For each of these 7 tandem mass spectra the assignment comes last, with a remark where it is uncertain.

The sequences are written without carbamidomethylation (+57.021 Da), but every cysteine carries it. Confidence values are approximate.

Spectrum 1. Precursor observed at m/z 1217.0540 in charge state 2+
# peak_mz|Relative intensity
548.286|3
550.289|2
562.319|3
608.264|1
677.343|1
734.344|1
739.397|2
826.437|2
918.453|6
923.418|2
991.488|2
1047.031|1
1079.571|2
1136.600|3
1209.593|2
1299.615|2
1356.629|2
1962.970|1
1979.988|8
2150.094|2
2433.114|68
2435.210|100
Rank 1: IYAMEISDNPGEHELGEPEFR
Conf.: good, 90%
Explained intensity: 36%
Protein: Adipocyte enhancer-binding protein 1 (AEBP1, Q8IUX7)
Protein positions: 599-619
Measured neutral mass: 2432.093 Da
Stretches of unproven order: I1-E5, I6-D8, N9-P10, G11-L15, G16-E17, P18-R21
Fragment matches: 548.29 = y4, 608.26 = b5, 734.34 = y6, 923.42 = b8, 1299.62 = y11, 2433.11 = parent

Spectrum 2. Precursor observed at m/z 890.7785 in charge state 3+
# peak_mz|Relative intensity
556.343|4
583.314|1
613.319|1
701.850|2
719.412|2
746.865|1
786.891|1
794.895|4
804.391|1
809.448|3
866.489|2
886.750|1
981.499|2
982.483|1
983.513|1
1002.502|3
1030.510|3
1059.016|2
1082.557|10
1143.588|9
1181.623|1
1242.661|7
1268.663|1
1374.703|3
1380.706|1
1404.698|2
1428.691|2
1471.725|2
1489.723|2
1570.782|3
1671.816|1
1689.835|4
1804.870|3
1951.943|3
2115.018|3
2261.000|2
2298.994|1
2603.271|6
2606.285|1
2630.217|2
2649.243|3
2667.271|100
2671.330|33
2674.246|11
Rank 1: TEALNHHNLLVCSVTDFYPAQIK
Conf.: good, 90%
Explained intensity: 29%
Measured neutral mass: 2669.314 Da
Stretches of unproven order: T1-L9, P19-K23
Fragment matches: 556.34 = y5, 613.32 = b11-NH3++, 701.85 = b12++, 719.41 = y6, 794.90 = b14++, 866.49 = y7, 981.50 = y8, 1030.51 = b9, 1082.56 = y9, 1143.59 = b10, 1181.62 = y10, 1242.66 = b11, 1268.66 = y11, 1428.69 = y12, 1471.73 = b13-H2O, 1489.72 = b13, 1570.78 = b14-H2O, 1671.82 = b15-H2O, 1689.84 = b15, 1804.87 = b16, 1951.94 = b17, 2115.02 = b18

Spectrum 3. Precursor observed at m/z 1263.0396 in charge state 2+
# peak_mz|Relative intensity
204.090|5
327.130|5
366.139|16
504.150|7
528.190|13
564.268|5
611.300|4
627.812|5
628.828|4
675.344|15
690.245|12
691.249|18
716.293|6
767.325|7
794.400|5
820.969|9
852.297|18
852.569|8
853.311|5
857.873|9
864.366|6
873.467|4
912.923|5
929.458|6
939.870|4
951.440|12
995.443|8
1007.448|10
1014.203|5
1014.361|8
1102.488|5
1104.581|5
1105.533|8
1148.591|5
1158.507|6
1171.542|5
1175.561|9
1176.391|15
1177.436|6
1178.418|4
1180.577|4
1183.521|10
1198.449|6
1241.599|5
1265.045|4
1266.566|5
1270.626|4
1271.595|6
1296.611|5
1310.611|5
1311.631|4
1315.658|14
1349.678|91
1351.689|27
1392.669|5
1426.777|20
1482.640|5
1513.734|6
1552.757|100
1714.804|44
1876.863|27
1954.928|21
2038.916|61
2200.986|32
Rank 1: KNQDDDDDDDDGFFGPALPPGFK
Conf.: tentative, 60%
Measured neutral mass: 2524.065 Da
Fragment matches: 675.34 = y13++, 716.29 = b6, 1176.39 = b10, 1349.68 = y13

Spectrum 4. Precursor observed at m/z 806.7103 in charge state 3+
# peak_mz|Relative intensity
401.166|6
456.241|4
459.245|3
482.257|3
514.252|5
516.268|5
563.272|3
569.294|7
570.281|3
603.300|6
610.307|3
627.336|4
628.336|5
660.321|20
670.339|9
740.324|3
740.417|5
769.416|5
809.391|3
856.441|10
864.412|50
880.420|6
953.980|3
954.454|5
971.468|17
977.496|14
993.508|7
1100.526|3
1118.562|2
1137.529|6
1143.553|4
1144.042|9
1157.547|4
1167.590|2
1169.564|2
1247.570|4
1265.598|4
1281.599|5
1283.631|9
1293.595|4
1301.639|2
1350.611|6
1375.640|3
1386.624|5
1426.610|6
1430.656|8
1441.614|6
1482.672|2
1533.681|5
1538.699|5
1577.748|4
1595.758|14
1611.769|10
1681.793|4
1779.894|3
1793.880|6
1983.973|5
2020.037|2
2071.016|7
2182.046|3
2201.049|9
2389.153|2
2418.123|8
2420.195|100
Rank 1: MSESGFKLLCQCLGFGSGHFR
Conf.: firm, 99%
Explained intensity: 34%
Protein: Fibronectin (FN1, P02751)
Protein positions: 2315-2335
Measured neutral mass: 2417.109 Da
Stretches of unproven order: G5-F6, K7-L8, C10-Q11, G14-F15, H19-R21
Fragment matches: 459.25 = y3, 516.27 = y4, 603.30 = y5, 660.32 = y6, 864.41 = y8, 880.42 = b8, 977.50 = y9, 993.51 = b9, 1100.53 = y19++, 1137.53 = y10, 1144.04 = y20++, 1247.57 = y11-H2O, 1281.60 = b11, 1538.70 = y13, 1779.89 = y15, 1983.97 = y17, 2071.02 = y18, 2182.05 = y19-H2O, 2418.12 = parent

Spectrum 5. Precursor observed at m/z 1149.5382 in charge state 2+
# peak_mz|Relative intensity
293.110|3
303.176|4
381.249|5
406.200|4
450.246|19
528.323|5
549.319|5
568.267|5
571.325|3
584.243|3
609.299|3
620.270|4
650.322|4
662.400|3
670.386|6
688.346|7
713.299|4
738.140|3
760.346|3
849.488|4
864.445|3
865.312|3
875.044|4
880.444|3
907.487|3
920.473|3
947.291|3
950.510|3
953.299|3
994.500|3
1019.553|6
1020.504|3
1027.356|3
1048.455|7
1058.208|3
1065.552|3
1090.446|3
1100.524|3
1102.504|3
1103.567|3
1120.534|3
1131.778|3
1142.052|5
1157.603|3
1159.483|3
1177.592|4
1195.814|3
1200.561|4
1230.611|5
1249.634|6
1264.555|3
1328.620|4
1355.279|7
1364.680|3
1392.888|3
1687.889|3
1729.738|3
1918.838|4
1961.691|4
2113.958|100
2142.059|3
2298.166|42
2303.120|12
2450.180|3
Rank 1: ALPVFCDMDTEGGGWLVFQR
Conf.: firm, 99%
Explained intensity: 43%
Protein: Ficolin-3 (FCN3, O75636)
Protein positions: 116-135
Measured neutral mass: 2297.062 Da
Stretches of unproven order: A1-L2, P3-V4, D7-M8, T10-E11, G12-W15, Q19-R20
Fragment matches: 303.18 = y2, 381.25 = b4, 450.25 = y3, 528.32 = b5, 549.32 = y4, 662.40 = y5, 688.35 = b6, 1019.55 = y9, 1048.46 = y18-H2O++, 1249.63 = y11, 1364.68 = y12, 2113.96 = y18

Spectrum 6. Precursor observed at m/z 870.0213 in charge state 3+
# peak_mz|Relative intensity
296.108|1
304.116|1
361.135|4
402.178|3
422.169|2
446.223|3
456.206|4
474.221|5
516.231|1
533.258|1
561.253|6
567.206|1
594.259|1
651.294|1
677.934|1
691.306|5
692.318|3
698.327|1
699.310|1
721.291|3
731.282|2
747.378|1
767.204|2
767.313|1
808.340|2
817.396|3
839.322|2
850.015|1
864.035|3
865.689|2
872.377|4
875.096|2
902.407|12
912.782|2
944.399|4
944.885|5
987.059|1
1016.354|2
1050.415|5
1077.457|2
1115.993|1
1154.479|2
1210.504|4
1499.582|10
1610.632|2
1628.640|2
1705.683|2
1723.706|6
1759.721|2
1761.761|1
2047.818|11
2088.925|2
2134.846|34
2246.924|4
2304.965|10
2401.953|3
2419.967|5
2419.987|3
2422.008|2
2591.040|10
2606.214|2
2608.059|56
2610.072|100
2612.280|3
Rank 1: TSDGLSCQDINECQESSPCHQR
Conf.: good, 90%
Explained intensity: 41%
Protein: Hemicentin-1 (HMCN1, Q96RW7)
Protein positions: 5184-5205
Measured neutral mass: 2607.042 Da
Stretches of unproven order: T1-S2, D9-I10, N11-R22
Fragment matches: 304.12 = b3, 361.14 = b4, 456.21 = b5-H2O, 474.22 = b5, 533.26 = a6, 561.25 = b6, 721.29 = b7, 864.04 = parent-H2O+++, 944.40 = y15++, 1077.46 = b10, 1210.50 = y20++, 1759.72 = y14, 2047.82 = y16, 2134.85 = y17, 2304.97 = y19, 2401.95 = y20-H2O, 2419.97 = y20, 2608.06 = parent

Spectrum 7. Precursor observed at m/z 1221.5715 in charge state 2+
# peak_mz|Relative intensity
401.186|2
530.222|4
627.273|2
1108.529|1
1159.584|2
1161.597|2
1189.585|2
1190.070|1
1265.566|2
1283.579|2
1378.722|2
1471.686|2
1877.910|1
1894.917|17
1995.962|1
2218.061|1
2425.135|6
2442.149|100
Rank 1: EPGYTPPGAGNQNPPGM[Oxidation]YPVTGPK
Conf.: tentative, 60%
Measured neutral mass: 2441.128 Da
Fragment matches: 530.22 = b5-H2O, 627.27 = b6-H2O, 1108.53 = y22++, 1159.58 = y11, 1189.59 = parent-CH4SO++, 1265.57 = b13-H2O, 1283.58 = b13, 1894.92 = y19, 1995.96 = y20, 2442.15 = parent

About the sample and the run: Sampled organism(s): Homo sapiens. The digestion used trypsin. Spectra were acquired on timsTOF Pro. Fragments with a clear isotope pattern were recalculated as singly charged ions.